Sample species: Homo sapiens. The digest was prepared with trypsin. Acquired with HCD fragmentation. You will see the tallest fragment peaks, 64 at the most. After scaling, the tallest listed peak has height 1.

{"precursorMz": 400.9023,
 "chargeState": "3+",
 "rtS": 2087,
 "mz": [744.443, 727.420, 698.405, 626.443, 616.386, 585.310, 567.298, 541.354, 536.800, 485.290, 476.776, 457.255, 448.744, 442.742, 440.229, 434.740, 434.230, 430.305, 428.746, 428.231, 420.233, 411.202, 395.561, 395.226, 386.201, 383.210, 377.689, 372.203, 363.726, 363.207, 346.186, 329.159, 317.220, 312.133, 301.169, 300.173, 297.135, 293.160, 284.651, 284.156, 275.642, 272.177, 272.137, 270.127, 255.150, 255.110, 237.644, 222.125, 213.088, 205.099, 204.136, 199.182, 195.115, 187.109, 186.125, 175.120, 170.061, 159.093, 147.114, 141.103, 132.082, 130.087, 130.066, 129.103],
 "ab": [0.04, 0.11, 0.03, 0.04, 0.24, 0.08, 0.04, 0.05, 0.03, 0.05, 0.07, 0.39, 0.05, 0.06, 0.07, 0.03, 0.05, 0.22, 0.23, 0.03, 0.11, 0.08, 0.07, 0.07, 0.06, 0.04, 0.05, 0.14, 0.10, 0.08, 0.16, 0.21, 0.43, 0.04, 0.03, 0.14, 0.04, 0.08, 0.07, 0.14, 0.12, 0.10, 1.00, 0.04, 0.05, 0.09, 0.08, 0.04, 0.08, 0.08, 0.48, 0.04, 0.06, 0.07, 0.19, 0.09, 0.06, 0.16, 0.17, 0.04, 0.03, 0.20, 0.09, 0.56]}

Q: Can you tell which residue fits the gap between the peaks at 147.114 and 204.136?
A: The interval measures 57.022 and matches glycine (G), residue mass 57.021.

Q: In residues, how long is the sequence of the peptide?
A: It contains 10 residues.

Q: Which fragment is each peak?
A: 147.114 is y1 +K, 204.136 is y2 +G, 317.220 is y3 +L, 430.305 is y4 +L, 616.386 is y5 +W, 744.443 is y6 +Q, 272.137 is b2 +RN[Deamidated], 329.159 is b3 +G, 457.255 is b4 +K, 585.310 is b5 +Q, 293.160 is b5 2+, 386.201 is b6 2+ +W, 442.742 is b7 2+ +L, 129.103 is y1-H2O, 130.087 is y1-NH3, 186.125 is y2-H2O, 187.109 is y2-NH3, 727.420 is y6-NH3, 255.110 is b2-NH3, 312.133 is b3-NH3, 440.229 is b4-NH3, 567.298 is b5-H2O, 284.156 is b5-H2O 2+, 284.651 is b5-NH3 2+, 377.689 is b6-NH3 2+, 434.230 is b7-NH3 2+, 395.226 is precursor-NH3 3+, 272.177 is int WL-CO, 300.173 is int WL, 428.231 is int QWL, 159.093 is W immonium, 395.561 is precursor-NH3 3+ isotope

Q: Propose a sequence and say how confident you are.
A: RN[Deamidated]GKQWLLGK
P(correct): 99%
Close rivals: none